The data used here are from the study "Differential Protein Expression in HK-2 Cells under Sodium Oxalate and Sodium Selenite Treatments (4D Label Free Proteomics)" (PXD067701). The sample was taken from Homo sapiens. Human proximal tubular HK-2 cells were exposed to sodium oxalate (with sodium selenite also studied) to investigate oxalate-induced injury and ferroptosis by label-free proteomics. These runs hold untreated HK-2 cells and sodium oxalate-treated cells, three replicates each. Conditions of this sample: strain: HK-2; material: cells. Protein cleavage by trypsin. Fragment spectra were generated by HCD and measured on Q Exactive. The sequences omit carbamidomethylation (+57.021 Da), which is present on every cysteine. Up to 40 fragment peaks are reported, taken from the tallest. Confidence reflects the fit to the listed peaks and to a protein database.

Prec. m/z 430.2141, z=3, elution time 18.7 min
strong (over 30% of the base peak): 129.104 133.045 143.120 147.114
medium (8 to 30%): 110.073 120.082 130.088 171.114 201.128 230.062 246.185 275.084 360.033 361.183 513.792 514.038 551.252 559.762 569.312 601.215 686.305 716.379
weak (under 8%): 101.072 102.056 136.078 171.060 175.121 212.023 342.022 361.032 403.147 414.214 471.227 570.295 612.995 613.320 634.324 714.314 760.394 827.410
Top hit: GLCNQFGHEVK [0.99]
Monoisotopic mass: 1287.6030 Da
Organism: Homo sapiens
Measured neutral mass: 1287.620 Da
Peptide ends: one end was not made by the enzyme
Stretches of unproven order: G1-L2, C3-Q5, G7-E9
Peak identities: 147.114 -> y1, 246.185 -> y2, 569.312 -> y5, 716.379 -> y6, 559.762 -> y9++, 171.114 -> b2, 129.104 -> y1-H2O, 130.088 -> y1-NH3, 827.410 -> y7-NH3, 414.214 -> y7-NH3++, 471.227 -> y8-NH3++, 551.252 -> y9-NH3++, 143.120 -> a2, 275.084 -> internal CN, 403.147 -> internal CNQ, 101.072 -> immonium Q, 102.056 -> immonium E, 110.073 -> immonium H, 120.082 -> immonium F, 133.045 -> immonium C(cam)